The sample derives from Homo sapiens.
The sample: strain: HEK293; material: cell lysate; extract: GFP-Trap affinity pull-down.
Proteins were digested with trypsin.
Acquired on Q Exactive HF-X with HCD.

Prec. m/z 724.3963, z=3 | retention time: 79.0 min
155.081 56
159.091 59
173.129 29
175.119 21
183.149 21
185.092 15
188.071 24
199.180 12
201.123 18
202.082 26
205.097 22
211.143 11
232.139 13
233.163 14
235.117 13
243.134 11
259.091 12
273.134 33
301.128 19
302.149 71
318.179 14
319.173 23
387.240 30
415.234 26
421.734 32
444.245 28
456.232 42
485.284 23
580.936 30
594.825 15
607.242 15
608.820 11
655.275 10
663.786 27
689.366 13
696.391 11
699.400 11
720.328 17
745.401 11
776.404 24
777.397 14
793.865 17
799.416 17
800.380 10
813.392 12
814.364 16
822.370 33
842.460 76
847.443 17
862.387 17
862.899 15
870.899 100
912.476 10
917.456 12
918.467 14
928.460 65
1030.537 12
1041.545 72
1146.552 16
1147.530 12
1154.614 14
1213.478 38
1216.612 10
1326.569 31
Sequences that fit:
1) DKDKVLPSFWIPSLTPEAK	0.90
Mods: none
Chemical formula: C102H159N23O29
Calculated mass: 2170.1674 Da
Mass error: -0.2 ppm
Intensity explained: 16%
Bond coverage: 6 of 18
From protein: Nitric oxide synthase-interacting protein (NOSIP, Q9Y314)
Protein's organism: Homo sapiens
Ion assignments: 444.245 [y4+], 745.401 [y7+], 842.460 [y8+], 421.734 [y8++], 699.400 [b6+], 1030.537 [b9+], 608.820 [b10++], 201.123 [y2-NH3+], 159.091 [W immonium]